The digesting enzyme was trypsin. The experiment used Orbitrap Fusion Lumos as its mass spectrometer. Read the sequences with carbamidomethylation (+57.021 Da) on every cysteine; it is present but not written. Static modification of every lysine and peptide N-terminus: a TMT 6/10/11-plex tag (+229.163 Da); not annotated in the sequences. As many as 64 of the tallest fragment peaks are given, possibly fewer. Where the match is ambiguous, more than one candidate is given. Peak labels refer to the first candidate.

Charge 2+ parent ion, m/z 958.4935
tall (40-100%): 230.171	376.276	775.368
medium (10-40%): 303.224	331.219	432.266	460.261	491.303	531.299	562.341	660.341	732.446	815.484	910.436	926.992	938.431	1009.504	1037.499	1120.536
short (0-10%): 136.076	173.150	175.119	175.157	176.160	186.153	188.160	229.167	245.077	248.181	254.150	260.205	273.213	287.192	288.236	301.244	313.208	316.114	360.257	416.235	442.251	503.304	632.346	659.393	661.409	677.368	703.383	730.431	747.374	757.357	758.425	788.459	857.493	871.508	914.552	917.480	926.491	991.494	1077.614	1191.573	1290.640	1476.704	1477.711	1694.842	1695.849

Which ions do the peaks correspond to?
| m/z | ion |
|---|---|
| 376.276 | y1+ |
| 491.303 | y2+ |
| 562.341 | y3+ |
| 661.409 | y4+ |
| 732.446 | y5+ |
| 331.219 | b1+ |
| 460.261 | b2+ |
| 531.299 | b3+ |
| 660.341 | b4+ |
| 775.368 | b5+ |
| 938.431 | b6+ |
| 1037.499 | b7+ |
| 815.484 | y6-CH4SO+ |
| 914.552 | y7-CH4SO+ |
| 1077.614 | y8-CH4SO+ |
| 442.251 | b2-H2O+ |
| 757.357 | b5-H2O+ |
| 1120.536 | b8-CH4SO+ |
| 1191.573 | b9-CH4SO+ |
| 1290.640 | b10-CH4SO+ |
| 1476.704 | b12-CH4SO+ |
| 303.224 | a1+ |
| 432.266 | a2+ |
| 503.304 | a3+ |
| 632.346 | a4+ |
| 747.374 | a5+ |
| 910.436 | a6+ |
| 1009.504 | a7+ |
| 926.491 | prec-CH4SO++ |
| 245.077 | internal ED |
| 316.114 | internal AED |
| 136.076 | imm. Y |
| 230.171 | intact tag |
| 926.992 | prec-CH4SO++ isotope |
| 1477.711 | b12-CH4SO+ isotope |

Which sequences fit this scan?
TEAEDYVM[Oxidation]AVADK (0.99)

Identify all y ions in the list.
y1, y2, y3, y4 and y5.

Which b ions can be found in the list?
b1, b2, b3, b4, b5, b6 and b7.